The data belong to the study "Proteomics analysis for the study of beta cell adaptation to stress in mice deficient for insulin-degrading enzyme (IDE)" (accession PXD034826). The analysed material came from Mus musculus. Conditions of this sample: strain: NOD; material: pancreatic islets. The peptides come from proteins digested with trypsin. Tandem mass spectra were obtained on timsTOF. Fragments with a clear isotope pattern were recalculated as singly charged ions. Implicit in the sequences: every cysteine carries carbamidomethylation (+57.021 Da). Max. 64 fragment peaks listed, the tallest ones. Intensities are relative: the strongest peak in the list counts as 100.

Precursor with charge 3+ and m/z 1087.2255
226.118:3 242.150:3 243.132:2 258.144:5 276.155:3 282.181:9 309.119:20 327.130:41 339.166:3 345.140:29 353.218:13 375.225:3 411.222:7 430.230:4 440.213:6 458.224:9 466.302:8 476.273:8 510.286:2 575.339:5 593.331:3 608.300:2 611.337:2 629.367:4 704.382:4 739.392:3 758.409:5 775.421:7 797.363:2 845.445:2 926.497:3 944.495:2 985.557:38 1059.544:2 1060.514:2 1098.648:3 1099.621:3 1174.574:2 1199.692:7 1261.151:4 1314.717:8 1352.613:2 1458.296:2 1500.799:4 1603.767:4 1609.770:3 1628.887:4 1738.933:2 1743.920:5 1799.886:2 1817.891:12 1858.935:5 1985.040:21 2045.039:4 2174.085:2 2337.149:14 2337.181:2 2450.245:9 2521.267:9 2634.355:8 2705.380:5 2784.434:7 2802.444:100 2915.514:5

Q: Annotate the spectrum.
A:
2802.444	y25
327.130	b3-H2O
985.557	y9
345.140	b3
2337.149	y20
353.218	int. PALA
458.224	b4
2521.267	y22
282.181	int. LPA
2450.245	y21
476.273	y4
2634.355	y23
1314.717	y12
466.302	int. PALAI
411.222	int. PIAE
775.421	y7
1199.692	y11
440.213	b4-H2O
1858.935	y16
2915.514	y26
2705.380	y24
575.339	y5
258.144	y2-H2O
1743.920	y15
1628.887	y14
1500.799	y13
1261.151	y22++
704.382	y6
430.230	a4
629.367	int. PALAIY
2045.039	y18
739.392	b7
375.225	y3
1098.648	y10
276.155	y2
242.150	int. QL
2174.085	y19
608.300	b6-H2O
611.337	int. PIAEVT

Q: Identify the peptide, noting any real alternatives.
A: ESQLPALAIYESVDDKWDTLPIAEVTVEK - secure, 99%

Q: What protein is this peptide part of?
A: Endoplasmic reticulum resident protein 27 (Erp27, Q9D8U3), residues 216 to 244.

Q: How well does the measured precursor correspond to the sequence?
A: Error in ppm: 0.0 (calculated m/z 1087.2255).